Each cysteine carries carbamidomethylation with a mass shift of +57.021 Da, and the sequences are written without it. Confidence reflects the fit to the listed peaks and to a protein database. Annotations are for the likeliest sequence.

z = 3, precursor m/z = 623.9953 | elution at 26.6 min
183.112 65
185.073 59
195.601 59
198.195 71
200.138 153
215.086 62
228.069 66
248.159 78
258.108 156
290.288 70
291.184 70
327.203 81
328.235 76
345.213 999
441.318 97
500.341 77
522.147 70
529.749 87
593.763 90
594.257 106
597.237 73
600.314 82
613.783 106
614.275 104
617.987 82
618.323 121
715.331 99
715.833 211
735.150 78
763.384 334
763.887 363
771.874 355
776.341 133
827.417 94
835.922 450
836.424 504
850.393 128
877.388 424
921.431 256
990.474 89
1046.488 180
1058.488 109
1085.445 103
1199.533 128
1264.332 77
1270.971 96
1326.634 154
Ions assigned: b2-NH3 183.112, b2 200.138, y2 248.159, y3-H2O 327.203, b3 328.235, y3 345.213, b4 441.318, y9^2 529.749, y15^3 600.314, precursor-H2O^3 617.987, precursor-NH3^3 618.323, y12^2 715.331, b13^2 763.384, b13^2 isotope 763.887, y13^2 771.874, y14^2 835.922, y14^2 isotope 836.424, y7 850.393, y8 921.431, y9 1058.488
Possible peptides: {"AKKLLEEHADQFDPTK": "99%"}
Mods: none; Chemical formula: C83H132N22O27; Cleavages seen: 9 of 15; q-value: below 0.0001; Organism: Chaetomium thermophilum; Precursor neutral mass: 1868.964 Da; Stretches of unproven order: L5-E7, D10-D13, T15-K16

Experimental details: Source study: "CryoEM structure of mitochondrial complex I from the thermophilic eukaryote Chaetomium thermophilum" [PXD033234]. Sample origin: Thermochaetoides thermophila. Sample details: material: purified mitochondrial complex I. The digest was prepared with trypsin. Precursors were fragmented using HCD; instrument: Orbitrap Fusion Lumos.